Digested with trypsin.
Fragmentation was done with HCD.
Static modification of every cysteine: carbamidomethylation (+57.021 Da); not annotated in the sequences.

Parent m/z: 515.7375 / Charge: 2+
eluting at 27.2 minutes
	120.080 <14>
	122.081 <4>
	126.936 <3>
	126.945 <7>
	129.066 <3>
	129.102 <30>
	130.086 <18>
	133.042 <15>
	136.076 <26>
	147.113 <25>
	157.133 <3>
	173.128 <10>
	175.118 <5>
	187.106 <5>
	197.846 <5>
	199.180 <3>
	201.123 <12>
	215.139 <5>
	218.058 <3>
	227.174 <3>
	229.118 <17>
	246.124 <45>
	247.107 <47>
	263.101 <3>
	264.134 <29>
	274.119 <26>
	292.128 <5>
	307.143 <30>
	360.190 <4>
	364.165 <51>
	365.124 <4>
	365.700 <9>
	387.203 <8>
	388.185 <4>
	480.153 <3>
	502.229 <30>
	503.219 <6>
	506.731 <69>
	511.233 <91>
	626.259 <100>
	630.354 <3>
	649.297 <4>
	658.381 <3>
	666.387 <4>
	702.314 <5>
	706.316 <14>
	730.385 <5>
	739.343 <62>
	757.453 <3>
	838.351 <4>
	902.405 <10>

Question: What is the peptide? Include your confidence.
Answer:
* QYIDFGCK (prob. 99%)

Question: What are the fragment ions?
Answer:
- y5, 626.259
- y4, 511.233
- prec-H2O++, 506.731
- y6, 739.343
- y3, 364.165
- y1-H2O, 129.102
- b4-H2O, 502.229
- y2, 307.143
- a2, 264.134
- b2-H2O, 274.119
- Y immonium, 136.076
- y1, 147.113
- y1-NH3, 130.086
- ID internal, 229.118
- C(cam) immonium, 133.042
- b6-H2O, 706.316
- F immonium, 120.080
- ID-CO internal, 201.123
- y7, 902.405
- b3-H2O, 387.203
- b2, 292.128
- b3-NH3, 388.185
- FGC internal, 365.124
- b5-H2O, 649.297
- DFGC internal, 480.153
- DF internal, 263.101
- GC internal, 218.058

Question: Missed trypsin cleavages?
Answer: No missed cleavages.

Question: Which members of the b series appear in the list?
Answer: b2.

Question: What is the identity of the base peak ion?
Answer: The ion y5 gives the peak at m/z 626.259; it corresponds to the last 5 residues (DFGCK), charge 1+.